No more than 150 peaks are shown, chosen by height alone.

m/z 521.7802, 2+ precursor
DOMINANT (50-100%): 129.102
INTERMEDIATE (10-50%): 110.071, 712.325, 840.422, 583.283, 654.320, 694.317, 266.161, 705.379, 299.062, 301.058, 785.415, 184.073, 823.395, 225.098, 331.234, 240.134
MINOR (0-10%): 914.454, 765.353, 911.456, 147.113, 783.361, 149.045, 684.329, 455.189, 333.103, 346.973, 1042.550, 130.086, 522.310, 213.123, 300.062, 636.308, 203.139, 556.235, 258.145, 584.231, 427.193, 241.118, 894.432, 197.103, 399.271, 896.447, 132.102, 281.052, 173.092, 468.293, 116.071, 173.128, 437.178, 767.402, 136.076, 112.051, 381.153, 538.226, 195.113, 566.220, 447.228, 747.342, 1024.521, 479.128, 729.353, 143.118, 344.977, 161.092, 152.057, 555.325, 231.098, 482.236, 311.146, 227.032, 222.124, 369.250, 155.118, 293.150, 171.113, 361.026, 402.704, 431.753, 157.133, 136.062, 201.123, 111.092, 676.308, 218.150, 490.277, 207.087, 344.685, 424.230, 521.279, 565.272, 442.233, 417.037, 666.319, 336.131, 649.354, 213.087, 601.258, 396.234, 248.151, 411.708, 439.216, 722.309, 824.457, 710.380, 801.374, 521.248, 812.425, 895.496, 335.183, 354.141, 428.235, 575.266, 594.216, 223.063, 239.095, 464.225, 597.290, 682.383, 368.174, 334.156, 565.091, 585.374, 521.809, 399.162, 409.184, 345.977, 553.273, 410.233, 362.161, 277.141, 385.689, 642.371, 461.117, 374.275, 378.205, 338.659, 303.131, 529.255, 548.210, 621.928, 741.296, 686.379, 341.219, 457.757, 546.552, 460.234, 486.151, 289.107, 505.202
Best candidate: KETESHKAL, probability 0.99
Monoisotopic mass: 1041.5455 Da
Precursor mass error: +0.4 ppm
Backbone bonds with an ion: 7 of 8
Neutral mass: 1041.546 Da
Residues whose order the peaks leave open: T3-E4
Peak assignments: immonium H (110.071), y1 (132.102), y2 (203.139), b2-18 (240.134), b2-17 (241.118), b2 (258.145), y3 (331.234), int(ESH-18) (336.131), int(ESH) (354.141), b7-18(2+) (411.708), int(SHKA) (424.230), b8-18(2+) (447.228), int(TESH) (455.189), y4 (468.293), int(ESHK) (482.236), y5 (555.325), b5 (575.266), a6 (684.329), b6-18 (694.317), b6 (712.325), y7-18 (767.402), y7 (785.415), a7 (812.425), b7-17 (823.395), b7 (840.422), b8-17 (894.432), y8-18 (896.447), b8 (911.456), y8 (914.454), prec (1042.550)

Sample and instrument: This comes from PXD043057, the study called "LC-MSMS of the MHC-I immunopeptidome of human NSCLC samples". organism=Homo sapiens. Sample conditions: material: lung tumor tissue; clinical group: non-small cell lung carcinoma; extract: MHC class I immunoprecipitation (W6/32), eluted peptides. Data were acquired on peptides that had not been treated with a protease. The measurements were made on orbitrap.